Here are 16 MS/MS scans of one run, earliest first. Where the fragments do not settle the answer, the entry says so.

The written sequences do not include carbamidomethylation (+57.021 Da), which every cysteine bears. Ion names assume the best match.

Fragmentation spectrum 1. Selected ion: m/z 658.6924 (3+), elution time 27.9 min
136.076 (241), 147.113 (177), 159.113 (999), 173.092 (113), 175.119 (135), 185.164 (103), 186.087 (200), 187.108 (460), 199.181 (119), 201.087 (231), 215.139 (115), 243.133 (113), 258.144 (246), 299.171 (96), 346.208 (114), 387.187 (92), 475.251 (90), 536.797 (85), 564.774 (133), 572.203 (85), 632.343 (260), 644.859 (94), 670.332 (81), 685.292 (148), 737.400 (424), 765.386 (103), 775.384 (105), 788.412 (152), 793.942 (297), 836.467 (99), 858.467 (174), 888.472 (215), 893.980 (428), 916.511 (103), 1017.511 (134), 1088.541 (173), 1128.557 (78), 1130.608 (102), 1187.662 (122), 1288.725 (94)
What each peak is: a(2) 159.113, b(2) 187.108, y(17)^2 893.980, y(14)^2 737.400, y(15)^2 793.942, b(3) 258.144, int AE 201.087, int GQ 186.087, y(1) 147.113, y(16)^2 858.467, y(7) 788.412, y(11) 1187.662, int TL 215.139, y(3) 346.208, int EL 243.133, int AE-28 173.092, y(8) 916.511, int LGQ 299.171, y(12)^2 644.859, b(4) 387.187, y(4) 475.251
Interpretation: SVAELGQTGTLKAEIEAQK at M+1
Conf.: almost certain
Lower-ranked matches: none

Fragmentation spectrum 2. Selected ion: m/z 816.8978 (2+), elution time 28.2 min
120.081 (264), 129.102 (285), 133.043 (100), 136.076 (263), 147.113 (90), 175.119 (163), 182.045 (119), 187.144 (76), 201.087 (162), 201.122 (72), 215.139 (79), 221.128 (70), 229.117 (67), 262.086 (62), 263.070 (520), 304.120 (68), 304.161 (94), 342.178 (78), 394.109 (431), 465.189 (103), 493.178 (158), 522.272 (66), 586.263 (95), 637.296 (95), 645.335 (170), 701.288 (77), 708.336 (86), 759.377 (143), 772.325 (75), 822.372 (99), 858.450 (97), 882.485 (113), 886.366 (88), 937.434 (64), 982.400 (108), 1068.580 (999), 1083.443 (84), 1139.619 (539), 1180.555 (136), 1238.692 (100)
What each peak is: y(10) 1068.580, y(11) 1139.619, b(2) 263.070, b(3) 394.109, y(6) 645.335, y(1) 175.119, b(4) 493.178, y(7) 759.377, y(12) 1238.692, y(8) 858.450
Interpretation: DM(+15.99)MVAPIVNPGQTSR at M+1
Conf.: highly likely
Lower-ranked matches: none

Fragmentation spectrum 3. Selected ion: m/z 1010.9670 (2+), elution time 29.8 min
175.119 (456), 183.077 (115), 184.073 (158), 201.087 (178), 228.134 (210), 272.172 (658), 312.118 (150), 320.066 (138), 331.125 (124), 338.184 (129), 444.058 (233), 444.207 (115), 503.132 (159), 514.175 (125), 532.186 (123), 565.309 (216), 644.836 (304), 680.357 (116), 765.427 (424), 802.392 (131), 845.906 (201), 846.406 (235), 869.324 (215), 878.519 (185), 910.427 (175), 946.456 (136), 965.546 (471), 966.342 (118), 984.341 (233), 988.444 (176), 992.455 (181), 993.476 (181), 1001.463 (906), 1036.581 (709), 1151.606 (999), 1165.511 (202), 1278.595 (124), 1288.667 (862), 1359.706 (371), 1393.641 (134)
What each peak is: y(10) 1151.606, precursor-18^2 1001.463, y(11) 1288.667, y(9) 1036.581, y(8) 965.546, y(1) 175.119, y(6) 765.427, y(12) 1359.706, y(11)^2 644.836, y(15)^2 13C 846.406, y(4) 565.309, b(8) 869.324, int LN 228.134, y(15)^2 845.906, y(7) 878.519, b(2) 201.087, y(16)^2 910.427, b(3)-18 312.118, y(14)^2 802.392, y(2) 338.184, b(5)-18 514.175, b(5) 532.186, b(9)-18 966.342, y(12)^2 680.357, b(2)-18 183.077
Interpretation: EAESDEAHDASLSLNLYR at M+1
Conf.: almost certain
Lower-ranked matches: none

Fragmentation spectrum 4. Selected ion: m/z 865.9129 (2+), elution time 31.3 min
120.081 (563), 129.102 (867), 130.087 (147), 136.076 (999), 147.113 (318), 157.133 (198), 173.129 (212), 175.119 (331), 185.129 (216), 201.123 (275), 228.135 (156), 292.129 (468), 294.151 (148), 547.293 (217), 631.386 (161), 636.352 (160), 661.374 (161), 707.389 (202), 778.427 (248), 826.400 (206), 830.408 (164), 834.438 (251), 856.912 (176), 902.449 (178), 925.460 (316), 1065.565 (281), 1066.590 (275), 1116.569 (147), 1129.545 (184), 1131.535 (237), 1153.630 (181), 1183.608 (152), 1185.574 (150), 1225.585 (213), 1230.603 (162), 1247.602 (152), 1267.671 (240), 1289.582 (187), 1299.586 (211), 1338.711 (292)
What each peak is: imm(Y) 136.076, imm(F) 120.081, y(1) 175.119, y(8) 925.460, y(7) 778.427, b(2) 185.129, y(11)-64 1225.585, y(6) 707.389, a(2) 157.133, y(11) 1289.582, y(10) 1129.545, precursor-18^2 856.912, y(5) 636.352
Interpretation: ALAGECGFM(+15.99)AANLYAR
Conf.: highly likely
Lower-ranked matches: none

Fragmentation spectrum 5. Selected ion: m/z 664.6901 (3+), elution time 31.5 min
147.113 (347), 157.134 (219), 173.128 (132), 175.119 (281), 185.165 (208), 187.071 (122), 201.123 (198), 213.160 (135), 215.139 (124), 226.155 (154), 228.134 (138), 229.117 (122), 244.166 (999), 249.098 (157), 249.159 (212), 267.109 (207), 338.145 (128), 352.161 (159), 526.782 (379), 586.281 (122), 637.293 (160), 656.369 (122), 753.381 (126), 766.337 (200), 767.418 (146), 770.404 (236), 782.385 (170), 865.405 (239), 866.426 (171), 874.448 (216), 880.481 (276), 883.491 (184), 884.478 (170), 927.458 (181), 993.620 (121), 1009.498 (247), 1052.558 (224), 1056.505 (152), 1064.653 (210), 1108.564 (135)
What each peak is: y(2) 244.166, y(1) 147.113, y(9) 1009.498, b(7) 770.404, a(2) 157.134, b(16)^2 874.448, b(8) 883.491, int HVD 352.161, y(2)-18 226.155, y(10) 1108.564, b(7)-17 753.381, b(6) 656.369
Interpretation: AIKDLDNIVEGEVHVDPK at M+1
Conf.: highly likely
Lower-ranked matches: none

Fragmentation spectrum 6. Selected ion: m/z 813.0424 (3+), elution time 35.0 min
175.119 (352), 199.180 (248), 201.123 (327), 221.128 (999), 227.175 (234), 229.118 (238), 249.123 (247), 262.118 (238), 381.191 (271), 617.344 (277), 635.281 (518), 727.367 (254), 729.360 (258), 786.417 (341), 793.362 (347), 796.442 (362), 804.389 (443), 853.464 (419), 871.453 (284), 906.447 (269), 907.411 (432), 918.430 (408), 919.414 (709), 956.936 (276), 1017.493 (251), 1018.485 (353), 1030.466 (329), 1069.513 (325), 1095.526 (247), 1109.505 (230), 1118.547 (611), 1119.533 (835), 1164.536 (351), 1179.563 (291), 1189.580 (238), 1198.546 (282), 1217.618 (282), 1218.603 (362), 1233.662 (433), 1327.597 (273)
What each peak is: a(2) 221.128, y(6) 635.281, y(16)^2 907.411, y(11) 1164.536, y(18)^2 1030.466, y(17)^2 956.936, y(12) 1327.597, b(2) 249.123, b(9) 1109.505
Interpretation: TFQFVEDIEYGTEKNPGSSCK at M+1
Conf.: highly likely
Lower-ranked matches: none

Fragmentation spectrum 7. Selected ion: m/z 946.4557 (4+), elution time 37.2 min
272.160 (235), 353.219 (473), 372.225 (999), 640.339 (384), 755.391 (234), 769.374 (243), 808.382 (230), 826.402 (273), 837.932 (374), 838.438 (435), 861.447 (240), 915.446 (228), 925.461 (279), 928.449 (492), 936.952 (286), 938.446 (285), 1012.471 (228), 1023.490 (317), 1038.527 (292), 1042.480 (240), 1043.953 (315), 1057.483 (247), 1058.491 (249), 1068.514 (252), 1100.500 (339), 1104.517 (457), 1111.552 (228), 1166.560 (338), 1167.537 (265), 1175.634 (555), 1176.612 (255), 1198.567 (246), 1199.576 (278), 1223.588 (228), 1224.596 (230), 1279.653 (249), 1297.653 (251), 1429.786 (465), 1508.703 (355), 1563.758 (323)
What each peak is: y(3) 372.225, b(4)-18 353.219, y(18)^2 1100.500, y(17)^2 1043.953, y(8) 13C 1058.491, y(8) 1057.483
Interpretation: LAVSVWGPGKVEEEVIVQDNGDHTYSCQYFPQK at M+3
Conf.: about even
Lower-ranked matches: none

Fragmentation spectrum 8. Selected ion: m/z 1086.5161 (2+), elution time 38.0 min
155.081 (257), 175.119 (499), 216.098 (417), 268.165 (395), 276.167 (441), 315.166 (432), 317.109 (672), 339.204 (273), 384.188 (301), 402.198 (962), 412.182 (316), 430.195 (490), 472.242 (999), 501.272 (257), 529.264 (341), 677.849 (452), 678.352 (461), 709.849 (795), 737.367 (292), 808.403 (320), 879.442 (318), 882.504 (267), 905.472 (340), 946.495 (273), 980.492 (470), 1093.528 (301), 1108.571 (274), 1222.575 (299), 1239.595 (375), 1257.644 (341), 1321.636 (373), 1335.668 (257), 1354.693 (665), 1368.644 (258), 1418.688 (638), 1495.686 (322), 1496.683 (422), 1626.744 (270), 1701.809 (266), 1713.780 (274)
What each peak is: y(1) 175.119, y(12) 13C 1496.683, b(3)-18 268.165, y(12) 1495.686, y(9) 1093.528, y(10) 1222.575, y(14) 1713.780, y(13) 1626.744, b(2)-18 155.081, y(11) 1335.668
Interpretation: ATLTASMCLENFDSQVVER at M+1
Conf.: highly likely
Lower-ranked matches: none

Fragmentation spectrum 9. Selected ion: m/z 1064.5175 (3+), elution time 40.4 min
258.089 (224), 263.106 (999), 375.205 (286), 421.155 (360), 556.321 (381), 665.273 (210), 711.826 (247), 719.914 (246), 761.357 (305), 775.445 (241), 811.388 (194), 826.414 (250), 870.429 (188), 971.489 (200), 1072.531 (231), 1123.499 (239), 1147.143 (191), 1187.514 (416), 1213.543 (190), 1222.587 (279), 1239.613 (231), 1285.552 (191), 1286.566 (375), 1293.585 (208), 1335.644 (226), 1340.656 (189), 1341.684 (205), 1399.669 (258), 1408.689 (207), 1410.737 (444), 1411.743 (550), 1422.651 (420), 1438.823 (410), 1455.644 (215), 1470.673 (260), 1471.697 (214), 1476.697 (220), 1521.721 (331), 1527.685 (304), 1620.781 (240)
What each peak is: b(13) 1422.651, y(10) 1187.514, y(11) 1286.566, b(14) 1521.721, b(14)^2 761.357, y(3) 375.205, y(11)-64 1222.587, y(13) 1470.673, y(12) 1399.669, y(15)-17^2 826.414, b(13)^2 711.826, b(7) 775.445, b(15) 1620.781, b(12) 1293.585, y(7) 870.429
Interpretation: KLDTFGLSSDNDEVVVAIVSDDGM(+15.99)KYPMK at M+2
Conf.: highly likely
Lower-ranked matches: none

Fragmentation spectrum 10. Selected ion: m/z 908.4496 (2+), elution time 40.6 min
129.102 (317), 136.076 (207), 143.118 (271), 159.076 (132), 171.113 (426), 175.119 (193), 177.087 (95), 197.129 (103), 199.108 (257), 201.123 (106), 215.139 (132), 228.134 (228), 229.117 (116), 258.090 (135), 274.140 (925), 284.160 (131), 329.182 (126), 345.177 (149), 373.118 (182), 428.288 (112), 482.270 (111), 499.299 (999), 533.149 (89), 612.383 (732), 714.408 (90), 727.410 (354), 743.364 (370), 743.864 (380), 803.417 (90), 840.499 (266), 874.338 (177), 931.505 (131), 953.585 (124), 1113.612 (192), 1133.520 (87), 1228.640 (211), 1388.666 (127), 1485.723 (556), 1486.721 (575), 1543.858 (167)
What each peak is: y(4) 499.299, y(5) 612.383, y(12) 13C 1486.721, y(12) 1485.723, b(2) 171.113, y(12)^2 13C 743.864, y(12)^2 743.364, y(6) 727.410, a(2) 143.118, y(7) 840.499, int TP 199.108, b(3) 228.134, y(10) 1228.640, y(1) 175.119, y(9) 1113.612, int PCD 373.118, int PC 258.090, int GT 159.076, y(11) 1388.666, b(4) 329.182, y(8) 953.585, int LD 229.117, y(4)-17 482.270, int LD-28 201.123, int PCDC 533.149
Interpretation: AVGTPCDCLLDIPNLR at M+2
Conf.: almost certain
Lower-ranked matches: none

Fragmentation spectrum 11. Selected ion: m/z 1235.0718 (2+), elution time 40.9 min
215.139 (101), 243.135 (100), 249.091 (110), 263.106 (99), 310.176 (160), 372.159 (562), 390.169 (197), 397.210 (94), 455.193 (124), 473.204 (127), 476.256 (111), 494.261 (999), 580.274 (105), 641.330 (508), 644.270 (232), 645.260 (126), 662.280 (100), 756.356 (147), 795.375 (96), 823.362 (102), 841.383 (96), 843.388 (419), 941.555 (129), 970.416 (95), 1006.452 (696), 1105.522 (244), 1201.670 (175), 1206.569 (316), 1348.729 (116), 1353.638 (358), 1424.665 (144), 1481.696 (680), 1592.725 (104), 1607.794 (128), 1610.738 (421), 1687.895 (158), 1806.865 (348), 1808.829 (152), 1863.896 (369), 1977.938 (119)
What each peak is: y(4) 494.261, y(8) 1006.452, y(13) 1481.696, b(3)-18 372.159, y(5) 641.330, y(14) 1610.738, y(7) 843.388, y(17) 1863.896, y(11) 1353.638, y(16) 1806.865, y(10) 1206.569, y(9) 1105.522, b(6)-18 644.270, b(3) 390.169, y(2) 310.176, y(6) 756.356, y(12) 1424.665, b(4)-18 473.204, b(6)-17 645.260, y(18) 1977.938, y(4)-18 476.256, int M(+15.99)T 249.091, y(14)-18 1592.725, a(2) 215.139, b(6) 662.280, b(2) 243.135, b(8)-17 841.383, b(9)-17 970.416, y(3) 397.210
Interpretation: EIM(+15.99)TNGPVEGAFTVYSDFPSYK at M+1
Conf.: almost certain
Lower-ranked matches: none

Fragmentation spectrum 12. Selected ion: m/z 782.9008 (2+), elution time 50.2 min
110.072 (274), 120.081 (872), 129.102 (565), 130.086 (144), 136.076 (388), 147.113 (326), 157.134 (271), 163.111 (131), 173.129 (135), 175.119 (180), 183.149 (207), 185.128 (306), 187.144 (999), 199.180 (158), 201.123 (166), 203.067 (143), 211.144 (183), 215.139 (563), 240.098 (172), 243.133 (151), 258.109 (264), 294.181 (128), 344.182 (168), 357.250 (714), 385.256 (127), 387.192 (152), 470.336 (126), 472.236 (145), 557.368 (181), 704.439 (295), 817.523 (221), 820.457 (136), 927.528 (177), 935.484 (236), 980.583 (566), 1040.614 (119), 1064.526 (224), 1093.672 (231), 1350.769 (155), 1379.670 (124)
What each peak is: imm(F) 120.081, y(1)-18 129.102, y(1) 147.113, b(2) 185.128, a(2) 157.134, y(8) 935.484, y(9) 1064.526, b(4) 387.192, y(1)-17 130.086, y(7) 820.457, y(2) 294.181, y(12) 1379.670
Interpretation: LASDLEDALDNIFK at M+1
Conf.: almost certain
Lower-ranked matches: none

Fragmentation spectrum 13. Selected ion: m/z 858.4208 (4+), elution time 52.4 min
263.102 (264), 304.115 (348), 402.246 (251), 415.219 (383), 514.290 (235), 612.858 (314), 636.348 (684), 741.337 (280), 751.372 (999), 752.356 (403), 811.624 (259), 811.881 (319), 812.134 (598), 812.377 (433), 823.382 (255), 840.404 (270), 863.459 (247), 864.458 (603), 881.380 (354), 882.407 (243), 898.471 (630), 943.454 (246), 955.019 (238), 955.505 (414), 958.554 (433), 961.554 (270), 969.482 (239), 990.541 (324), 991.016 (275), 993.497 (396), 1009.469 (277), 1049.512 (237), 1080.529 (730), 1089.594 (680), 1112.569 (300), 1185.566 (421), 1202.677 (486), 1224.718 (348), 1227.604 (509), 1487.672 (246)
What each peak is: y(6) 751.372, y(9) 1080.529, y(5) 636.348, y(7) 864.458, y(10) 1227.604, b(21)^3 812.377, y(8) 993.497, b(26)^3 1009.469, y(3) 402.246, y(12) 1487.672
Interpretation: LAPPLEGEEEKEEVDFKEMFSELDSFVQR at M+3
Conf.: highly likely
Lower-ranked matches: none

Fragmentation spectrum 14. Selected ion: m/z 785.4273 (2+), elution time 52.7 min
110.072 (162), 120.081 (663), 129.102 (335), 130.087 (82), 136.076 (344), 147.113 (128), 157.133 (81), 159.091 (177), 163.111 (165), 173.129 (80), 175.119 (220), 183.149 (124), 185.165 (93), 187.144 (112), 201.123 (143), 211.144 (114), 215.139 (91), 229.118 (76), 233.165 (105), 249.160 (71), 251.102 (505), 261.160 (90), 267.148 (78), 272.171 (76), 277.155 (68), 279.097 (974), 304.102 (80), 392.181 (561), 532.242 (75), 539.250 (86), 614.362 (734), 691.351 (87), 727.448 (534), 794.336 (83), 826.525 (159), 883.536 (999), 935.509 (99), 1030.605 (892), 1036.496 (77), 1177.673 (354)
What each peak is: y(9) 883.536, b(2) 279.097, y(10) 1030.605, y(6) 614.362, imm(F) 120.081, b(3) 392.181, y(7) 727.448, a(2) 251.102, y(11) 1177.673, imm(Y) 136.076, y(1) 175.119, int SI 201.123, int LP-28 183.149, int LP 211.144, int LF-28 233.165, int LF 261.160, b(4) 539.250, int SI-28 173.129, int YL-28 249.160, int YL 277.155
Interpretation: DYLFFGVLPASIAR at M+1
Conf.: almost certain
Lower-ranked matches: none

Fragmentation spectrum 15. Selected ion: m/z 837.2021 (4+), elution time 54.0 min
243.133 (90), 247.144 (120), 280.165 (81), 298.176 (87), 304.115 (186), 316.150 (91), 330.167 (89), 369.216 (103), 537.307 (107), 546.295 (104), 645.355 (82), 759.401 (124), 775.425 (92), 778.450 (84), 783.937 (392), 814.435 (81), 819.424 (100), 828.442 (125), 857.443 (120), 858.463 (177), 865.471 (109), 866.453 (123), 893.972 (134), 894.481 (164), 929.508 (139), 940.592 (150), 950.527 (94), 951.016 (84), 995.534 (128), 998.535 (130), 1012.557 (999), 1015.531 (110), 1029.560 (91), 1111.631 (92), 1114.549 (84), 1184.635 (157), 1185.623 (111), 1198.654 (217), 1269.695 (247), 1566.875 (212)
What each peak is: y(9) 1012.557, y(15)^2 783.937, y(12) 1269.695, y(11) 1198.654, y(15) 1566.875, b(8) 858.463, y(17)^2 13C 894.481, b(12)-18 1184.635, b(9) 929.508, y(17)^2 893.972, b(10)-18 998.535, y(9)-17 995.534, b(7) 759.401, b(2) 247.144, b(12)-17 1185.623, y(16)^2 865.471, b(5) 546.295, int PTVA 369.216, y(18)^2 950.527, y(10) 1111.631, y(15)-17^2 775.425, int LE 243.133, int SLE 330.167, int PTV 298.176, y(7) 778.450, b(6) 645.355, int PTV-18 280.165
Interpretation: FVEGIVNVASVSLEIGYPTVASVPHSIINGFK at M+2
Conf.: highly likely
Lower-ranked matches: none

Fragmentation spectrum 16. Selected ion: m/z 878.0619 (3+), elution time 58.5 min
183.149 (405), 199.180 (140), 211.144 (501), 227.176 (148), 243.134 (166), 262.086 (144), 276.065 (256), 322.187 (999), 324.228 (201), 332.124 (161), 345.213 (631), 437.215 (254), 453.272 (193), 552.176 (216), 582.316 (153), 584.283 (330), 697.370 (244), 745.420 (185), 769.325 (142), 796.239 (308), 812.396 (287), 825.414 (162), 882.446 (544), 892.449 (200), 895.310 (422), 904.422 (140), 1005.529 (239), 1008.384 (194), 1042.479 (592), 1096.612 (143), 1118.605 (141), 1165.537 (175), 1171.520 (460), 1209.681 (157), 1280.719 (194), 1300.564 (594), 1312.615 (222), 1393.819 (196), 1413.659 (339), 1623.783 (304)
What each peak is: y(2) 322.187, y(10) 1300.564, y(8) 1042.479, y(7) 882.446, int IP 211.144, y(9) 1171.520, b(7) 895.310, int IP-28 183.149, y(11) 1413.659, y(4) 584.283, b(6) 796.239, y(13) 1623.783, y(13)^2 812.396, b(2) 276.065, y(3) 437.215, y(5) 697.370, b(4) 552.176, int IPL 324.228, int PLLE 453.272, int LE 243.134, int PLLEE 582.316, int LL 227.176, int LL-28 199.180
Interpretation: DCFEDEVIPLLEECGQIFDFR at M+1
Conf.: almost certain
Lower-ranked matches: none

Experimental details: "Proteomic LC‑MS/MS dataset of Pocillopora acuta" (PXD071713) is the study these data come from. The biological material was derived from Pocillopora acuta. Sample conditions: material: whole larvae (pool of 10); time: stage 4 settler. Cleaved with trypsin. Acquisition details: instrument Q Exactive HF, fragmentation HCD.